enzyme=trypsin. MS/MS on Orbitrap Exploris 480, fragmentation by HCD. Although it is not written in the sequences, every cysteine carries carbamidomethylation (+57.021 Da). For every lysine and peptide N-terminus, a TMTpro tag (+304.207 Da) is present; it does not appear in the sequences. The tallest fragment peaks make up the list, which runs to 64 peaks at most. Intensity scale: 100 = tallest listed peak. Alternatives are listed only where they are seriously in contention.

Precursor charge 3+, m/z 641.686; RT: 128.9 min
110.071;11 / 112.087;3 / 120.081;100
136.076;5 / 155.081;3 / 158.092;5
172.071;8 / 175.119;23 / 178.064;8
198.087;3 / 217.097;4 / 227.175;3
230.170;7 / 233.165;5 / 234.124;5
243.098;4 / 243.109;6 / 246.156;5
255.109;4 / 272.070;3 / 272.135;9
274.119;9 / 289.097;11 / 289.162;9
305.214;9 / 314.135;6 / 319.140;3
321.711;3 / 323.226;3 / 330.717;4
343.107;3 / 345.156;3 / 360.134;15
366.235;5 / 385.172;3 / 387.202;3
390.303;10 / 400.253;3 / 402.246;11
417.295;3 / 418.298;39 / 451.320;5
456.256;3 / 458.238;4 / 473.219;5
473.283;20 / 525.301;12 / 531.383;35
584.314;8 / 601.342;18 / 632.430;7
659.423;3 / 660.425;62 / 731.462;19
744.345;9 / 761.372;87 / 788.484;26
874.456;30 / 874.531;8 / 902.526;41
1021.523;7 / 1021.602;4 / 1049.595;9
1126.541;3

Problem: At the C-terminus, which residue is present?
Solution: R = arginine.

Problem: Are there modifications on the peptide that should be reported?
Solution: No, none to report.

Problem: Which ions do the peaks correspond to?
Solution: 175.119 = y1 +R, 289.162 = y2 +N, 402.246 = y3 +L, 473.283 = y4 +A, 601.342 = y5 +Q, 761.372 = y6 +C, 874.456 = y7 +I, 1021.523 = y8 +F, 418.298 = b1 +L, 531.383 = b2 +L, 660.425 = b3 +E, 731.462 = b4 +A, 788.484 = b5 +G, 902.526 = b6 +N, 1049.595 = b7 +F, 158.092 = y1-NH3, 272.135 = y2-NH3, 456.256 = y4-NH3, 584.314 = y5-NH3, 744.345 = y6-NH3, 390.303 = a1, 632.430 = a3, 874.531 = a6, 1021.602 = a7, 172.071 = internal-GN, 243.109 = internal-AGN, 289.097 = internal-CQ, 319.140 = internal-GNF, 360.134 = internal-CQA, 473.219 = internal-ICQA, 112.087 = immonium R-NH3, 120.081 = immonium F, 305.214 = intact tag

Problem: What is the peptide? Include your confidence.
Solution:
1. LLEAGNFICQALNR (confidence 99%)

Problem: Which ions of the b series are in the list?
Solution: b1, b2, b3, b4, b5, b6 and b7.

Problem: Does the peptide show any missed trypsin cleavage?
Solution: No site was missed.